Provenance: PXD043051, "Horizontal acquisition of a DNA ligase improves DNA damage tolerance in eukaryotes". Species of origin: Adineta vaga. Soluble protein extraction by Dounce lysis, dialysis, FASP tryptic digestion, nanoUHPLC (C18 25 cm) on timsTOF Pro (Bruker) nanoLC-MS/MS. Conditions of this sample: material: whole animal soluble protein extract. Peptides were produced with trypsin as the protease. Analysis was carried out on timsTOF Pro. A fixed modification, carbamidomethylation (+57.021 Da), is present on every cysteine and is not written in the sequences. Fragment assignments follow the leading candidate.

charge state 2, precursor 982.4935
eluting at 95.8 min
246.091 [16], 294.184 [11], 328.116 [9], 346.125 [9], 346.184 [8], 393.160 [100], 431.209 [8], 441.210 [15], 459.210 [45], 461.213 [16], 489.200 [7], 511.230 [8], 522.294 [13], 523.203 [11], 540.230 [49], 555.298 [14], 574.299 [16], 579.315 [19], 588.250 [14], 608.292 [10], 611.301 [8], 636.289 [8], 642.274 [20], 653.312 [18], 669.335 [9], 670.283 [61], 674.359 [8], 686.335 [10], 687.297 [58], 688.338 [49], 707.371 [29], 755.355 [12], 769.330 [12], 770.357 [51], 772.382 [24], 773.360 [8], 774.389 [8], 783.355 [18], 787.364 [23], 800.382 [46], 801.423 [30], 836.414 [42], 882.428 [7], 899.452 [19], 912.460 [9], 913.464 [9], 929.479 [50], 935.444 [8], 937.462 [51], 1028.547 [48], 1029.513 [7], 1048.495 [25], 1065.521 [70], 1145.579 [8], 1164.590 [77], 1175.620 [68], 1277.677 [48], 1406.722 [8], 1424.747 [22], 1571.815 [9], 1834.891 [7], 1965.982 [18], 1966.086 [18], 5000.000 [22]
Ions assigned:
y2 +FK: 294.184
y4 +DI: 522.294
y5 +G: 579.315
y6 +Q: 707.371
y7 +E: 836.414
y8 +T: 937.462
y9 +Q: 1065.521
y10 +V: 1164.590
y11 +L: 1277.677
y12 +F: 1424.747
y13 +F: 1571.815
b2 +NM: 246.091
b3 +F: 393.160
b4 +F: 540.230
b5 +F: 687.297
b6 +L: 800.382
b7 +V: 899.452
y9-17: 1048.495
y12-18: 1406.722
b4-17: 523.203
b6-17: 783.355
b7-17: 882.428
a6: 772.382
int(FFFL): 555.298
Proposed peptide: NMFFFLVQTEQGDIFK
Reliability: 99%
Other candidates: none in contention
Mods: none
Precursor mass error: +8.9 ppm
Share of listed intensity explained: 50%
Bonds covered: 12 of 15
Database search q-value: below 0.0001
Neutral mass: 1962.972 Da
Residues the ladder does not order: N1-M2, D13-I14, F15-K16